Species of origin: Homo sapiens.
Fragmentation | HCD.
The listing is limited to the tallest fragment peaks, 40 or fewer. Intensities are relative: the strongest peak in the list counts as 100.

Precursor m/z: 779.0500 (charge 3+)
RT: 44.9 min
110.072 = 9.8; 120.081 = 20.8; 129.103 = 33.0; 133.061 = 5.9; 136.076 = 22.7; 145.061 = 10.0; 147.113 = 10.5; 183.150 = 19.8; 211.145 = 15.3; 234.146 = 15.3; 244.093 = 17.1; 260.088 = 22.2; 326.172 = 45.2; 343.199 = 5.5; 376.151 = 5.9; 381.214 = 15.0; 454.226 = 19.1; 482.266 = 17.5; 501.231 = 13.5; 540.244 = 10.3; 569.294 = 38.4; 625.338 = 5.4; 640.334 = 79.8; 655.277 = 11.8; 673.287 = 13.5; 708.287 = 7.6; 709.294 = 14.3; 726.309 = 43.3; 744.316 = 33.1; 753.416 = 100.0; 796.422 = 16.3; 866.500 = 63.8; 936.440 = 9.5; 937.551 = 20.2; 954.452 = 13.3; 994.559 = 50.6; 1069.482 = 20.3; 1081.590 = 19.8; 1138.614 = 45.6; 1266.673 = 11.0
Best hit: ENKGEDAPLDQGSGAILASTFSK
Match probability: 0.90
Modified residues: none | Elemental formula: C99H159N27O38 | Precursor error: -2.5 ppm | Share of listed intensity explained: 83% | Bonds covered: 16 of 22 | Protein: tRNA (guanine-N(7)-)-methyltransferase non-catalytic subunit WDR4 (WDR4, P57081) | Taxon: Homo sapiens | Stretches of unproven order: E1-N2, K3-D6, P8-L9, G14-A15
Identified fragments:
ion	m/z
y7	753.42
y6	640.33
y8	866.50
y10	994.56
y12	1138.61
PLD internal	326.17
b7-H2O	726.31
y5	569.29
b7	744.32
y1-H2O	129.10
immonium F	120.08
b10	1069.48
PL-CO internal	183.15
y11	1081.59
y4	482.27
b2	244.09
y16^2	796.42
PL internal	211.15
y2	234.15
y3	381.21
b6	673.29
b9	954.45
y13	1266.67
y1	147.11
b5-H2O	540.24
GS internal	145.06
b9-H2O	936.44